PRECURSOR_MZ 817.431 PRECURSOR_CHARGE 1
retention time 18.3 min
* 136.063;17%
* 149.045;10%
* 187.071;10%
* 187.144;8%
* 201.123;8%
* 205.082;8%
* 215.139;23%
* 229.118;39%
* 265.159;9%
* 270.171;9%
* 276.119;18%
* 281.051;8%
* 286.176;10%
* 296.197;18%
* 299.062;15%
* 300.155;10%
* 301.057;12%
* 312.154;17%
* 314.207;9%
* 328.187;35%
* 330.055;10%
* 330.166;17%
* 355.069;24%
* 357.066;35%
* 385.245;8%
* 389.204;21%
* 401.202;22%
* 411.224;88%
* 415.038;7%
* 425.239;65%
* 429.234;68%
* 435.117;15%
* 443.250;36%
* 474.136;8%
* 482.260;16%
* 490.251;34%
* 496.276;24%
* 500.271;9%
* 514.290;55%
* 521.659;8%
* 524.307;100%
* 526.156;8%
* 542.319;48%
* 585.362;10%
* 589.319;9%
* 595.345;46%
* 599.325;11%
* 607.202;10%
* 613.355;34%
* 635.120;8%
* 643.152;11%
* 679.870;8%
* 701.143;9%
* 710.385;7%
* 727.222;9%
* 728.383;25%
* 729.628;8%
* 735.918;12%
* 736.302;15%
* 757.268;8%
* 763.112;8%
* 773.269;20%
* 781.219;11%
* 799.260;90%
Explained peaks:
  524.31 b5-H2O
  411.22 b4-H2O
  429.23 b4
  542.32 b5
  595.35 b6-H2O
  229.12 b2
  443.25 internal EVTI
  328.19 b3
  490.25 y5
  613.36 b6
  728.38 b7
  215.14 internal TI
  401.20 internal TIAD
  389.20 y4
  296.20 internal VTI-H2O
  276.12 y3
  312.15 internal EVT-H2O
  330.17 internal EVT
  286.18 internal TIA
  585.36 a6
  300.16 internal IAD
  187.07 y2-H2O
  314.21 internal VTI
  589.32 y6
  187.14 internal TI-CO
  385.25 internal VTIA
  201.12 a2
  205.08 y2
Peptide: VEVTIADA
Estimated probability: 0.99
Modifications: none | Molecular formula: C35H60N8O14 | Explained intensity: 56% | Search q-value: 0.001 | From protein: Small ribosomal subunit protein uS10 (RPS20, P60866) | Taxon: Homo sapiens

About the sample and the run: The sample was obtained from Homo sapiens. Sample details: strain: A375; material: melanoma cells; genotype: wild type; extract: MHC class I immunopeptides (mild acid elution); method: Orbitrap Astral, data dependent acquisition. No protease was used to prepare these peptides. Fragmented using HCD.